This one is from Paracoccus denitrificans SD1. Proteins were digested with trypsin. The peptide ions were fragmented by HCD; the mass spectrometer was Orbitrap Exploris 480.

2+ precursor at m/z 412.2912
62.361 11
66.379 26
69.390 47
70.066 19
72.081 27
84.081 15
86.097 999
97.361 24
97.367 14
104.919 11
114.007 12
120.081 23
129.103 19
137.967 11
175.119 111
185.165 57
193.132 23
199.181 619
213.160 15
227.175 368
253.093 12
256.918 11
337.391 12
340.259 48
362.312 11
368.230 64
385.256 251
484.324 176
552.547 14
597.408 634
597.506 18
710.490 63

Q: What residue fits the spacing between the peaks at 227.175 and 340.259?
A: That is a gap of 113.084, so it matches leucine or isoleucine (L/I) (residue mass 113.084).

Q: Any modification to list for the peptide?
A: Modifications to report: none.

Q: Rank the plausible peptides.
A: LLLVPIR
Probability: 99%

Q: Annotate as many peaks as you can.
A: 86.097 immonium L/I, 597.408 y5, 199.181 a2, 227.175 b2, 385.256 y3, 484.324 y4, 175.119 y1, 368.230 y3-NH3, 710.490 y6, 185.165 LV-CO internal, 340.259 b3, 72.081 immonium V, 70.066 immonium P, 213.160 LV internal

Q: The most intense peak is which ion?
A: The peak at m/z 86.097 is the ion immonium L/I, which here means the immonium ion of leucine or isoleucine.

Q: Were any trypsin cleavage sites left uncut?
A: No missed sites.